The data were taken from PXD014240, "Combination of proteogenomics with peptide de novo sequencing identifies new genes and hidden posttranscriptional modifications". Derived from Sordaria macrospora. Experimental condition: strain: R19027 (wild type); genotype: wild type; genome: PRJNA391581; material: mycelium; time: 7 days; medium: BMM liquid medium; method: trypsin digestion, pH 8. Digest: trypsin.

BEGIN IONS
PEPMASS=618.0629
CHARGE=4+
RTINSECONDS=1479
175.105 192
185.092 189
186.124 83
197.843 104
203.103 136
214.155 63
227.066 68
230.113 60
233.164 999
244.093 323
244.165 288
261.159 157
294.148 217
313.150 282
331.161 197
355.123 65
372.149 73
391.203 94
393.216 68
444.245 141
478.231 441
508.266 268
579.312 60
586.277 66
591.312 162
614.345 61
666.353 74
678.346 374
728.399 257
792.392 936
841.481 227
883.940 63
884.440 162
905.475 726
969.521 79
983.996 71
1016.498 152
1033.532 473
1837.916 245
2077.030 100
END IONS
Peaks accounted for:
y2 +M[Oxidation]K: 294.148
y3 +V: 393.216
y5 +SV: 579.312
y17++: 883.940
y18 +A: 1837.916
b2 +LF: 261.159
b20: 2077.030
y9-H2O: 1033.532
a2: 233.164
int(ASA): 230.113
int(DQQ): 372.149
Top hit: LFDQQASAGKVSEGTDKQSVVM[Oxidation]K
Est. probability: 90%
Modified residues: oxidation on M22 | Calculated monoisotopic mass: 2468.2217 Da | Intensity explained: 29% | Bond coverage: 6 of 22 | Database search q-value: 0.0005 | Species: Sordaria macrospora
Likely also present: TTQLNSISM[Oxidation]PK [z=2] - b2 203.103, y2 244.165, b3 331.161, b4 444.245, y4 478.231, y5 591.312, y6 678.346, y7 792.392, y8 905.475